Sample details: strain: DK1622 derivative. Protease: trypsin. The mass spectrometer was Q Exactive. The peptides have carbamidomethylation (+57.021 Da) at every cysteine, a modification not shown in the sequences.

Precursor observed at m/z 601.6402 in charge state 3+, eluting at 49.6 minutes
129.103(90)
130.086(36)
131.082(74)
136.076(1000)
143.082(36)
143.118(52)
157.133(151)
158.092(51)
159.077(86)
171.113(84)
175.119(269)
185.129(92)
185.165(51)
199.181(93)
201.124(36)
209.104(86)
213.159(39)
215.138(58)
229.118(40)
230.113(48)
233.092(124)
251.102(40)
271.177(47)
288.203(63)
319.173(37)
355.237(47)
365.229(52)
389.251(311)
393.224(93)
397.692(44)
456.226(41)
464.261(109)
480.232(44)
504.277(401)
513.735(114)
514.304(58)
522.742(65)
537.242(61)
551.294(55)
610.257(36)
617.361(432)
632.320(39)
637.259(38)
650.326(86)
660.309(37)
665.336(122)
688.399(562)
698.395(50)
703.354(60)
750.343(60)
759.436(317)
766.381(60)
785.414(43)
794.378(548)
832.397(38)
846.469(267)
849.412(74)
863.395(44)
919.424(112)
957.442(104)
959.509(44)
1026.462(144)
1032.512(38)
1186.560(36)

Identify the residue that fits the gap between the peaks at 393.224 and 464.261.
Gap of 71.037 observed, consistent with residue mass 71.037 for alanine (A).

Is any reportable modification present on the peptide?
No, none to report.

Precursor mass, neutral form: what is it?
Take the m/z, subtract 1.00728, multiply what remains by 3, and you get 1801.899 Da.

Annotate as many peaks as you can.
175.119: y1, 288.203: y2, 389.251: y3, 504.277: y4, 617.361: y5, 688.399: y6, 759.436: y7, 846.469: y8, 185.129: b2, 393.224: b4, 464.261: b5, 551.294: b6, 665.336: b8, 794.378: b9, 397.692: b9++, 957.442: b10, 522.742: b11++, 650.326: b14++, 158.092: y1-NH3, 271.177: y2-NH3, 1026.462: b11-H2O, 513.735: b11-H2O++, 157.133: a2, 365.229: a4, 766.381: a9, 131.082: internal AS-CO, 143.082: internal AA, 159.077: internal AS, 201.124: internal LD-CO, 209.104: internal AH, 215.138: internal TL, 229.118: internal LD, 230.113: internal SAA, 233.092: internal YS-H2O, 251.102: internal YS, 136.076: imm. Y

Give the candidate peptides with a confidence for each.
{"ALAHASGGEYSAALDTLR": "99%"}
Another precursor seems to contribute: VAISEAEAAWR [z=2] - 171.113: b2, 632.320: y5, 703.354: y6, 832.397: y7, 919.424: y8, 1032.512: y9